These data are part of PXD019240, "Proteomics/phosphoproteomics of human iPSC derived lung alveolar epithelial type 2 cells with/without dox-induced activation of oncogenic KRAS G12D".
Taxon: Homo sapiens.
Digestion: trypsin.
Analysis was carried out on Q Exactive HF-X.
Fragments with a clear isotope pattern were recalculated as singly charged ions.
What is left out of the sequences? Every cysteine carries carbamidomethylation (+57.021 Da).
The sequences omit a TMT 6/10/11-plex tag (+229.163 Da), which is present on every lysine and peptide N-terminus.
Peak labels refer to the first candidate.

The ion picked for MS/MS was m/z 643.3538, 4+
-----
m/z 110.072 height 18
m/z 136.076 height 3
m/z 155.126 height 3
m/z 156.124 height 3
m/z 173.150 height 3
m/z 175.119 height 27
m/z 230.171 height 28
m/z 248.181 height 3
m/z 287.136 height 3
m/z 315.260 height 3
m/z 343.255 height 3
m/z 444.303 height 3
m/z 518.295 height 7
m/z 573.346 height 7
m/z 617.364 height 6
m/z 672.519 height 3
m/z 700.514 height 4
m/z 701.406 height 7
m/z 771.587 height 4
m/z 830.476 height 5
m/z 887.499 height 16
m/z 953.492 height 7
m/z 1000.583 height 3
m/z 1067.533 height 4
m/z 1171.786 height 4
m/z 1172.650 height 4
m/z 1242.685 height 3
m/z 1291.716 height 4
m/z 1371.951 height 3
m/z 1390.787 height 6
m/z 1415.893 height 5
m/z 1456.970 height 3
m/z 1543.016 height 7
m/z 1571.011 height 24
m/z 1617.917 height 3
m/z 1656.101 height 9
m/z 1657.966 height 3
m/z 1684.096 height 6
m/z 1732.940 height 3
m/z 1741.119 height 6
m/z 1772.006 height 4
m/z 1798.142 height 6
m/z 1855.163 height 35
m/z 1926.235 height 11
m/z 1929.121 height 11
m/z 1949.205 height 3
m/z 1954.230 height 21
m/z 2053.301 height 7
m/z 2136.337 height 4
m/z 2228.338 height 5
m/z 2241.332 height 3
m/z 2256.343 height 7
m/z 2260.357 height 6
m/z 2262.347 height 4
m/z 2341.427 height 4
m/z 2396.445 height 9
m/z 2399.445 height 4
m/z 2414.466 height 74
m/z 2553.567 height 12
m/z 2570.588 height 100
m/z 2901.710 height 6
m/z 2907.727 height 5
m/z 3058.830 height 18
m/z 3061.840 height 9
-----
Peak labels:
175.119  y_1 +R
1291.716  y_8
1390.787  y_9 +V
1617.917  y_11 +NI
1732.940  y_12 +D
444.303  b_2 +TL
573.346  b_3 +E
701.406  b_4 +Q
953.492  b_6 +HD
1067.533  b_7 +N
110.072  H immonium
136.076  Y immonium
230.171  tag ion
Proposed sequence: TLEQHDNIVTHYKNMIR (confidence 90%)
Elemental formula: C107[13C]8H186N30[15N]2O32S
Calculated mass: 2569.3841 Da
Explained intensity: 19%
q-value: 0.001
From protein: General vesicular transport factor p115 (USO1, O60763)
Neutral mass: 2569.386 Da